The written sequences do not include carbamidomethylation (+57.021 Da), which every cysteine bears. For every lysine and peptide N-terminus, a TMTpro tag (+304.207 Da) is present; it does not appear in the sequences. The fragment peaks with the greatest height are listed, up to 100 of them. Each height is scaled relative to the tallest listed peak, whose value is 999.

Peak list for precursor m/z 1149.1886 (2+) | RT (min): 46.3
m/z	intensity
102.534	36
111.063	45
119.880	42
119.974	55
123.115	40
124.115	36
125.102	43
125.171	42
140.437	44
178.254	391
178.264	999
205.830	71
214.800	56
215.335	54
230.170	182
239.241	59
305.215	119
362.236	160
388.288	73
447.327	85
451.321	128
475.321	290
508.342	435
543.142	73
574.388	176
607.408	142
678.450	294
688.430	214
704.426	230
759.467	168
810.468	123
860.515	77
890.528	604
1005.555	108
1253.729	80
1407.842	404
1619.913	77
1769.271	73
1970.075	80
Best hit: GIVNATKDPDAVGK
Confidence in the match: 0.99
Runners-up: none
Mods: only the fixed ones
Calculated monoisotopic mass: 2296.3572 Da
Explained intensity: 60%
Bond coverage: 12 of 13
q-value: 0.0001
Protein: NADH dehydrogenase [ubiquinone] 1 alpha subcomplex subunit 9, mitochondrial (Ndufa9, Q9DC69)
Protein positions: 248-261
Neutral mass: 2296.363 Da
Order not fixed by the main ion series: P9-D10
Fragment annotation: 451.32 y1 +K, 508.34 y2 +G, 607.41 y3 +V, 678.45 y4 +A, 890.53 y6 +PD, 1005.56 y7 +D, 362.24 b1 +G, 475.32 b2 +I, 574.39 b3 +V, 688.43 b4 +N, 759.47 b5 +A, 860.52 b6 +T, 1407.84 b8 +KD, 704.43 b8 2+, 1619.91 b10 +PD, 810.47 b10 2+, 447.33 a2, 305.22 tag ion

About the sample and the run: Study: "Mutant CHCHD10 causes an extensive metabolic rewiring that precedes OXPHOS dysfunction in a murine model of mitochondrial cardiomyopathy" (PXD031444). The sample was taken from Mus musculus. Sample conditions: material: heart. Digestion enzyme: trypsin. Spectra were acquired by HCD fragmentation; the instrument was Orbitrap Fusion Lumos.